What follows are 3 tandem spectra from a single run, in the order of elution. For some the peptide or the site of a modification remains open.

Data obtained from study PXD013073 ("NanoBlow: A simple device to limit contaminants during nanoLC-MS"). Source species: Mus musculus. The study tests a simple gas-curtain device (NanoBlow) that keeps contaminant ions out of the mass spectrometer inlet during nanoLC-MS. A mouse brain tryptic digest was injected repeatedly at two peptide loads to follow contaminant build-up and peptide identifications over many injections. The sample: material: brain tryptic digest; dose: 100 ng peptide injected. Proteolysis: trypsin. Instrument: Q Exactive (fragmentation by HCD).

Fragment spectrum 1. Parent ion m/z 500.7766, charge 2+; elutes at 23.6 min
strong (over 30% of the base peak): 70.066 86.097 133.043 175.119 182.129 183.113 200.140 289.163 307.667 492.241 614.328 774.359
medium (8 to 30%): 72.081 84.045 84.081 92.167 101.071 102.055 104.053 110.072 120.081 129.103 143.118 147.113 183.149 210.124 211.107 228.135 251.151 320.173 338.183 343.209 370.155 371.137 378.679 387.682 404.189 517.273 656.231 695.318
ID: unknown
Observed mass: 999.539 Da

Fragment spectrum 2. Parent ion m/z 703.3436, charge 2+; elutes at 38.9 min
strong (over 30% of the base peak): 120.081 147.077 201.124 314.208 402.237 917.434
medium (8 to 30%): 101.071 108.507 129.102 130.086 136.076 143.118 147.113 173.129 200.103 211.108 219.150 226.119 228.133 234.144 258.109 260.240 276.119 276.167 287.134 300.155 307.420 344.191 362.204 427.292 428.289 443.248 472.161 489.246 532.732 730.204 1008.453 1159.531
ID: unassigned
Observed mass: 1404.673 Da

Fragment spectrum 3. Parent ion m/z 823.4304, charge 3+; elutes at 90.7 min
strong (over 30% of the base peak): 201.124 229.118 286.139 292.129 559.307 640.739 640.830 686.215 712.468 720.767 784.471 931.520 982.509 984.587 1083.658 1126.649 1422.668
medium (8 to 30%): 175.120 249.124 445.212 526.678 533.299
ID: unknown
Observed mass: 2467.269 Da